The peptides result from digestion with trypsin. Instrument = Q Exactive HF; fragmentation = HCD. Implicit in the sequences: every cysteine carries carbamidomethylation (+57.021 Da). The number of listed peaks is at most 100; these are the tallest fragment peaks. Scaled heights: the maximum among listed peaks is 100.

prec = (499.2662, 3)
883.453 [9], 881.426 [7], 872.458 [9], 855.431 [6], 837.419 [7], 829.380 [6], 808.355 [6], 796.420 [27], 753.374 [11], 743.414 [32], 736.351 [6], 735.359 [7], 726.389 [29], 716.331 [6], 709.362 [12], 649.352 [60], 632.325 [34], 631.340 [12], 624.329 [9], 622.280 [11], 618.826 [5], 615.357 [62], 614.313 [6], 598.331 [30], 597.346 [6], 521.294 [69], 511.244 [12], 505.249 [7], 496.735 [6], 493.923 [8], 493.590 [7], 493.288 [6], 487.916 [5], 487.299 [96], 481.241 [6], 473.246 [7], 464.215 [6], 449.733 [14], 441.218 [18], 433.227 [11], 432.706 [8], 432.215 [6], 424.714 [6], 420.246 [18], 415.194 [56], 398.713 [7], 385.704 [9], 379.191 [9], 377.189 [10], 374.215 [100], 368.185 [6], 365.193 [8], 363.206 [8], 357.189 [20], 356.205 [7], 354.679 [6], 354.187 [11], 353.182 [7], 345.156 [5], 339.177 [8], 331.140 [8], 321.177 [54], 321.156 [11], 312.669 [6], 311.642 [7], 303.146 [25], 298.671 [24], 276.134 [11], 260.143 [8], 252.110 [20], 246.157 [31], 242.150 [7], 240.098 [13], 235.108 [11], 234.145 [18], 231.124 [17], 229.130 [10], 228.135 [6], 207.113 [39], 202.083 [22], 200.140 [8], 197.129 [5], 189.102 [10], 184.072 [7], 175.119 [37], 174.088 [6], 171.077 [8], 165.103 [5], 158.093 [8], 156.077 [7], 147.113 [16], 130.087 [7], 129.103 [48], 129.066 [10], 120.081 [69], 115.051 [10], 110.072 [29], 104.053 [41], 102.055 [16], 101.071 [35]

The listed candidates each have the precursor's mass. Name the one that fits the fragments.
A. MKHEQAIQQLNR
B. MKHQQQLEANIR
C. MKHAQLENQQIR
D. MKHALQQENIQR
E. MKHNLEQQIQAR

Answer: E
For the b and y ions, the match counts are 3 for A, 3 for B, 3 for C, 3 for D and 17 for E.

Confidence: very high
Fragment matches: y3 (374.215), y4 (487.299), y5 (615.357), imm. M (104.053), y1 (175.119), imm. Q (101.071), y6 (743.414), y2 (246.157), y5-NH3 (598.331), y6-NH3 (726.389), imm. H (110.072), y3-NH3 (357.189), b7²⁺ (441.218), imm. E (102.055), b4 (511.244), b6 (753.374), y2-NH3 (229.130), b6²⁺ (377.189), y7 (872.458), b3-H2O (379.191), b5 (624.329), internal HNL (365.193), y1-NH3 (158.093), b7-NH3²⁺ (432.706), p-NH3³⁺ M+1 (493.923), b2 (260.143), y3-H2O (356.205), p-NH3³⁺ (493.590), b6-H2O (735.359), b7 (881.426), b8²⁺ (505.249), b6-NH3 (736.351), y7-NH3 (855.431), b7-H2O²⁺ (432.215), b8-NH3²⁺ (496.735), internal KHNL (493.288), b6-H2O²⁺ (368.185), b5²⁺ (312.669), y10²⁺ (618.826)